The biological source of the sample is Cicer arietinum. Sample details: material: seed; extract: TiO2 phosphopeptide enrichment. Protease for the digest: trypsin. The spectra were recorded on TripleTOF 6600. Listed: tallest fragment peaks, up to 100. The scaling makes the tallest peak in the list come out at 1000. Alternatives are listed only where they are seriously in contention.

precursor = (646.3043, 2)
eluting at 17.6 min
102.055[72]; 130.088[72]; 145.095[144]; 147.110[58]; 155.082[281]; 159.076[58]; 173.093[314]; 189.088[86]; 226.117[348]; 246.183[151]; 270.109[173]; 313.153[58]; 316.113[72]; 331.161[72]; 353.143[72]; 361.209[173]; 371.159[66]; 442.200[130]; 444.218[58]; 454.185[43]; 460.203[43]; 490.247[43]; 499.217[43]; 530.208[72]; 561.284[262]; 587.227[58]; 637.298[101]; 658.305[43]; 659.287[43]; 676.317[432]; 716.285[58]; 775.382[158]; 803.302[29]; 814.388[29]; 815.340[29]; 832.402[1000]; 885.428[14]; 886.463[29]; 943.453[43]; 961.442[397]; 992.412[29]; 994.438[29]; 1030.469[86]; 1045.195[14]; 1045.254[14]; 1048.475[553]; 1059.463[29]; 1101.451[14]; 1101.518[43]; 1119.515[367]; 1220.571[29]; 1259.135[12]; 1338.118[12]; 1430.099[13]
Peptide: ATASEGVDAEDVK
Est. probability: 99%
Modifications: none
Cleavages seen: 12 of 12
Neutral mass: 1290.594 Da
Stretches of unproven order: none
Ion assignments: imm(E) at 102.055; y1-17 at 130.088; a2 at 145.095; y1 at 147.110; b2-18 at 155.082; internal-AS at 159.076; b2 at 173.093; b3-18 at 226.117; y2 at 246.183; b4-18 at 313.153; internal-DAE at 316.113; b4 at 331.161; y3 at 361.209; b5-18 at 442.200; b5 at 460.203; y4 at 490.247; b6-18 at 499.217; y5 at 561.284; precursor-18^2 at 637.298; y6-18 at 658.305; y6-17 at 659.287; y6 at 676.317; y7 at 775.382; y8-18 at 814.388; y8 at 832.402; y9-18 at 943.453; y9 at 961.442; y10-18 at 1030.469; y10 at 1048.475; y11-18 at 1101.518; y11 at 1119.515; y12 at 1220.571